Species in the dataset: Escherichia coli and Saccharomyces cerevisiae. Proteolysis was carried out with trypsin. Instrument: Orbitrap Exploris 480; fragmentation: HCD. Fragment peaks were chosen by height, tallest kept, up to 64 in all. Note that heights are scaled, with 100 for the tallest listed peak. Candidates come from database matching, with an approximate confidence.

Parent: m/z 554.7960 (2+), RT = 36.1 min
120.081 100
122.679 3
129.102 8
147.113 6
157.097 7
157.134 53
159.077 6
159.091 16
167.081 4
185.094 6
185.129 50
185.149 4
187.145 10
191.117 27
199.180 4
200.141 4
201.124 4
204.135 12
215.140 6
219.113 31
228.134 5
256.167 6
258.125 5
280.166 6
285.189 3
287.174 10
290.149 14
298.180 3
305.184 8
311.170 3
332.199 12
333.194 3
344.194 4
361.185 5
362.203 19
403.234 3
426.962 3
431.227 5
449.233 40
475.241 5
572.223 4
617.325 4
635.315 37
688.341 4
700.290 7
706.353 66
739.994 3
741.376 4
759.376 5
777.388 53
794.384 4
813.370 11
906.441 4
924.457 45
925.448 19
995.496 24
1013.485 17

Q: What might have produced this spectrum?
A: LAFAAWSGTGK
Match probability: 0.90
Lower-ranked matches: none in contention

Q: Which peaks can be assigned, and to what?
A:
mz,ion
120.08,imm. F
706.35,y7
157.13,a2
777.39,y8
185.13,b2
924.46,y9
449.23,y5
635.32,y6
219.11,internal AF
191.12,internal AF-CO
995.50,y10
362.20,y4
159.09,imm. W
290.15,internal AFA
204.14,y2
332.20,b3
287.17,y3-H2O
129.10,y1-H2O
305.18,y3
159.08,internal GT
147.11,y1
361.19,internal AFAA
759.38,y8-H2O
258.13,internal AW
431.23,y5-H2O
688.34,y7-H2O
906.44,y9-H2O
344.19,y4-H2O
403.23,b4

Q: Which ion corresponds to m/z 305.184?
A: The peak at m/z 305.184 is assigned to y3, which represents the last 3 residues (TGK), charge 1+.

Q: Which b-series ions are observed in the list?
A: b2, b3 and b4.